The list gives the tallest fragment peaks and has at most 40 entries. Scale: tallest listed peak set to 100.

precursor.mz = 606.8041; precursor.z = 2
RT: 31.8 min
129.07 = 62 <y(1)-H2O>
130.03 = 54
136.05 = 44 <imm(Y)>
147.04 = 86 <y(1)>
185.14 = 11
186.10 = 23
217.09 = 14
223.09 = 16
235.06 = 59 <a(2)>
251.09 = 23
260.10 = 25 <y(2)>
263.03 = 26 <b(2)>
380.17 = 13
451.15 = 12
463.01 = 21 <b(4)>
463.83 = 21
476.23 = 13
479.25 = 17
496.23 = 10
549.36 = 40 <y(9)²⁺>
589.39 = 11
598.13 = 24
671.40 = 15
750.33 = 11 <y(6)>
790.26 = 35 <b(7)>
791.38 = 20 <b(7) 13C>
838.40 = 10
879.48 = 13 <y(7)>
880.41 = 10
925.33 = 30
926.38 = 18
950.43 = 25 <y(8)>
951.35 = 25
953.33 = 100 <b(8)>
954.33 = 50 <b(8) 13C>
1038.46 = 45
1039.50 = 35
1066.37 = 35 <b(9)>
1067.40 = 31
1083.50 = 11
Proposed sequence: DFAERNGYIK
Certainty: 0.99
Mods: none | Molecular formula: C54H81N15O17 | Precursor error: +0.1 ppm | Neutral mass: 1211.594 Da | Peptide ends: one end was not made by the enzyme

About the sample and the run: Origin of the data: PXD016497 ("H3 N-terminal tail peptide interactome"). Derived from Xenopus laevis. Recorded for this sample: material: egg extract; extract: biotinylated H3.3 N-terminal tail peptide pull-down, streptavidin beads. The digesting enzyme was trypsin. Mass spectrometer: Orbitrap Fusion. Fragmentation method: HCD. MS2 resolution: low (0.5 m/z tolerance).